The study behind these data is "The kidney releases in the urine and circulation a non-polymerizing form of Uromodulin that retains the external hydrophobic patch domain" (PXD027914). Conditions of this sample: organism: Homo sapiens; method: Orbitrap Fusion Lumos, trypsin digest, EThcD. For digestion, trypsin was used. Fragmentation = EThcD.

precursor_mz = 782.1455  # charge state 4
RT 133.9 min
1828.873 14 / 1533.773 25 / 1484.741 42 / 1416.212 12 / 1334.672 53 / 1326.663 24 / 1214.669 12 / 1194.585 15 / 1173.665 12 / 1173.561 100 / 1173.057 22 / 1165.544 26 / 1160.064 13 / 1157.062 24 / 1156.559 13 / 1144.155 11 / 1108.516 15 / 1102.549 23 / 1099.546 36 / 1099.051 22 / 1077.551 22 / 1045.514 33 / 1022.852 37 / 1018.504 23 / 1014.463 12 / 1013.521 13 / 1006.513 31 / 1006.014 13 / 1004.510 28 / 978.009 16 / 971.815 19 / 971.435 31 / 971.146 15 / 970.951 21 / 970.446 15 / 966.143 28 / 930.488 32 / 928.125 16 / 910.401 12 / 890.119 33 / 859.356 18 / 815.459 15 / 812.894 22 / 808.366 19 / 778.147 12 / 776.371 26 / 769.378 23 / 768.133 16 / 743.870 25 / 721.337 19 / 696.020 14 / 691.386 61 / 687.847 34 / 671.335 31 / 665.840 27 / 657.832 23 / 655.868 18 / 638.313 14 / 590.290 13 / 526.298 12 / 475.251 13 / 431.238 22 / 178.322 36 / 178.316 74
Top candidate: TLNELLNDDAGRQQLNDIYDSLNVVHR, uncertain, 45%; else TLNELLNDDAGRQQLNDLYDSLNVVHR, uncertain, 45%
The I/L forms fit the peaks equally well.
Observed mass: 3124.553 Da
Assigned peaks for the leading candidate:
665.840 y11 2+
1334.672 y23 2+
890.119 y23 3+
971.146 y25 3+
657.832 z11 2+
1006.014 z17 2+
1099.051 z19 2+
1326.663 z23 2+
475.251 c4
815.459 c7
930.488 c8
1045.514 c9
1160.064 c20 2+
1416.212 c25 2+
1484.741 c26 2+
776.371 b14-NH3 2+
1006.513 z17 2+ iso1
1099.546 z19 2+ iso1